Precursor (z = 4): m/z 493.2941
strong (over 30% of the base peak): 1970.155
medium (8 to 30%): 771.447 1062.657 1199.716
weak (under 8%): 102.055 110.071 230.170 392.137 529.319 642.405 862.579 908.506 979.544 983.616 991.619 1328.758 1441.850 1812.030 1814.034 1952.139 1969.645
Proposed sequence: [TMT6plex]-VAEIEHAEK[TMT6plex]EK[TMT6plex]
Posterior probability: 0.99
PTMs: a TMT 6/10/11-plex tag on the N-terminus, a TMT 6/10/11-plex tag on K9 and a TMT 6/10/11-plex tag on K11
Precursor mass error: +1.0 ppm
Explained intensity: 90%
Backbone bonds with an ion: 6 of 10
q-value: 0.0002
From protein: T-complex protein 1 subunit beta (Cct2, P80314)
Residues: 264-274
Measured neutral mass: 1969.147 Da
Order taken from the database: V1-E3, K9-K11
Interpreted peaks: 862.579 (y3) | 991.619 (y4) | 1062.657 (y5) | 1199.716 (y6) | 1328.758 (y7) | 1441.850 (y8) | 529.319 (b3) | 642.405 (b4) | 771.447 (b5) | 908.506 (b6) | 979.544 (b7) | 1970.155 (precursor) | 102.055 (imm E) | 110.071 (imm H) | 230.170 (intact tag)

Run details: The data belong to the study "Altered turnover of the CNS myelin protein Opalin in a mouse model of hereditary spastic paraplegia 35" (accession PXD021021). Organism: Mus musculus. The study asks how loss of fatty acid 2-hydroxylase (FA2H), the cause of spastic paraplegia 35, changes the protein make-up of central nervous system myelin. Brain myelin from wild-type and FA2H knockout mice aged 6, 13 and 17 months was compared by TMT-labelled quantitative proteomics. Recorded for this sample: material: brain myelin; mixed conditions: wild type and FA2H knockout at 6, 13 and 17 months. The enzyme used for digestion was trypsin. The mass spectrometer was LTQ Orbitrap Velos. The software merged each recognised isotope cluster into one peak at charge 1.